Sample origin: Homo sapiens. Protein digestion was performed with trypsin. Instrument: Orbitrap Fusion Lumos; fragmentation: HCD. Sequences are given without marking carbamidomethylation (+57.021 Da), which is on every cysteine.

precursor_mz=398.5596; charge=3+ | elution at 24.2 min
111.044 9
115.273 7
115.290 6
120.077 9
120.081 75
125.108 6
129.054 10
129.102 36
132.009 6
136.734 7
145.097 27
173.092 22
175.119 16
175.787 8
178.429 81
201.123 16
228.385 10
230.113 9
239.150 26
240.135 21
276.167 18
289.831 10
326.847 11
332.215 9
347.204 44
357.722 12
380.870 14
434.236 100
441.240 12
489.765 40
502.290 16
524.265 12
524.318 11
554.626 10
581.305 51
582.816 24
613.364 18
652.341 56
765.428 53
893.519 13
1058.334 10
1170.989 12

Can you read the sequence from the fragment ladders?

Precursor neutral mass is 1192.657 Da (m/z 398.5596, charge state 3+).

For the y series, read from the C-terminus and start from water plus a proton (19.018):
y1 175.119: +156.101 = R
y2 276.167: +101.048 = T
y3 347.204: +71.037 = A
y4 434.236: +87.032 = S
y5 581.305: +147.069 = F
y6 652.341: +71.036 = A
y7 765.428: +113.087 = L/I
y8 893.519: +128.091 = K
Going from the last y ion to the whole peptide (MH+): 300.15 = a stretch that the mass alone does not identify

Beginning at a proton (1.007), read the b ions from the N-terminus:
b2 173.092: +172.085 = a gap that may be A + T (this step gives no order)
b 613.364: +440.272 = a stretch that the mass alone does not identify

b 173.092 plus y 893.519 differs from the neutral mass plus two protons by 128.06 = Q

That gives <172.085>QKLAFSATR; these steps do not settle the rest. Any L could be I.

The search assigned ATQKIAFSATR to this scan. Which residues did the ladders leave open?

AT accounts for the 172.085 gap (calc. 172.085).
Calculated mass 1192.656 Da; observed 1192.657 Da.

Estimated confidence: 0.99
Ion assignments:
120.081 → imm. F
145.097 → a2+
173.092 → b2+
175.119 → y1+
230.113 → internal-TQ
276.167 → y2+
347.204 → y3+
434.236 → y4+
502.290 → y9-H2O++
524.318 → b5-H2O+
581.305 → y5+
613.364 → b6+
652.341 → y6+
765.428 → y7+
893.519 → y8+